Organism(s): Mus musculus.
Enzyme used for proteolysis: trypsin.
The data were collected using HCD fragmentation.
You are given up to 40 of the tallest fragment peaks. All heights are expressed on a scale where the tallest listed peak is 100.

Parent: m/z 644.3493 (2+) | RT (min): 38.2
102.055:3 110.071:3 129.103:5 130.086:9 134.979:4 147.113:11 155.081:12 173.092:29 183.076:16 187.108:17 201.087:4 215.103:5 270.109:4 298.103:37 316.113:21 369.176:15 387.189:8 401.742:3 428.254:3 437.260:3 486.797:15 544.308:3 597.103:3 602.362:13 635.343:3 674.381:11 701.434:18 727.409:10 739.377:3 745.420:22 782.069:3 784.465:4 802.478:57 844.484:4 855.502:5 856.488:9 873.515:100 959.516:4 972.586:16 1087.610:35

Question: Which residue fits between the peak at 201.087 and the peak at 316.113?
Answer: It works out to 115.026, which fits aspartate (D) (residue mass 115.027).

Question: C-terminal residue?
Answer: K, lysine.

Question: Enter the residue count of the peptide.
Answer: Its length is 12 residues.

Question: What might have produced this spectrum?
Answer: EADVATVRLGEK
Match probability: 99%

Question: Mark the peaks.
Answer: 102.055 a1 | 129.103 y1-H2O | 130.086 y1-NH3 | 147.113 y1 | 173.092 a2 | 183.076 b2-H2O | 187.108 int(DV-CO) | 201.087 b2 | 215.103 int(DV) | 298.103 b3-H2O | 316.113 b3 | 387.189 int(DVAT) | 401.742 y7²⁺ | 428.254 y4-H2O | 437.260 y8²⁺ | 486.797 y9²⁺ | 544.308 y10²⁺ | 602.362 y5 | 635.343 precursor-H2O²⁺ | 701.434 y6 | 784.465 y7-H2O | 802.478 y7 | 855.502 y8-H2O | 856.488 y8-NH3 | 873.515 y8 | 972.586 y9 | 1087.610 y10

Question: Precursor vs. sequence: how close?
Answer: Calculated m/z: 644.3488; error: +0.8 ppm.